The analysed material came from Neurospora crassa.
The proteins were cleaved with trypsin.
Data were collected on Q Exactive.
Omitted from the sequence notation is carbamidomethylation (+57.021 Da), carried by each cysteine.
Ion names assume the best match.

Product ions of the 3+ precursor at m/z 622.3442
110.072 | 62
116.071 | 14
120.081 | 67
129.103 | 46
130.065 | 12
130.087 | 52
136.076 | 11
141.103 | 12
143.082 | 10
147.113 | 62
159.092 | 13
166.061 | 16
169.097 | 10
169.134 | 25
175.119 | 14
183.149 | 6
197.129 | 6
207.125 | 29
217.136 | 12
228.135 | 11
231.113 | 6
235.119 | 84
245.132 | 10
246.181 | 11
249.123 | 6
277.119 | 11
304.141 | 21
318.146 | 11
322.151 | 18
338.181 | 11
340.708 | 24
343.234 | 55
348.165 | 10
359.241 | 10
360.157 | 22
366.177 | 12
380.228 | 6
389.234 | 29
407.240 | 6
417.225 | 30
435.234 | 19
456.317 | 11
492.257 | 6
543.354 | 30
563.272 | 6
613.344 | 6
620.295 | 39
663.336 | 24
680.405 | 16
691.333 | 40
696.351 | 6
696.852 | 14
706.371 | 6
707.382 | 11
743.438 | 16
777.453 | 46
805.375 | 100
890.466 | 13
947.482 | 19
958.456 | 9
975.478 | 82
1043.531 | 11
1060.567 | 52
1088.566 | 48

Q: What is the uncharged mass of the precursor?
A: The neutral mass is 1864.011 Da, from (m/z − 1.00728) × 3.

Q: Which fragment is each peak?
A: 805.375: b7, 235.119: int(PH), 975.478: b9, 110.072: H immonium, 147.113: y1, 343.234: y3, 130.087: y1-17, 1060.567: a10, 1088.566: b10, 129.103: y1-18, 777.453: y7, 691.333: b6, 620.295: b5, 543.354: y5, 389.234: y7^2+, 207.125: int(PH-28), 169.134: int(PV-28), 340.708: y6^2+, 663.336: a6, 304.141: int(PHS-18), 435.234: int(LPHS), 947.482: a9, 322.151: int(PHS), 680.405: y6, 696.852: b13-17^2+, 159.092: W immonium, 338.181: int(HSL), 136.076: Y immonium, 228.135: int(NL), 456.317: y4, 246.181: y2, 958.456: b9-17, 563.272: b4, 197.129: int(PV), 696.351: b13-18^2+, 380.228: y7-18^2+

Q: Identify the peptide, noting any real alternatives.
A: RGYWGANLGLPHSLPVK
Confidence in the match: 99%

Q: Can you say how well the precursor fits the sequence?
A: The calculated m/z is 622.3442, so the error is 0.0 ppm.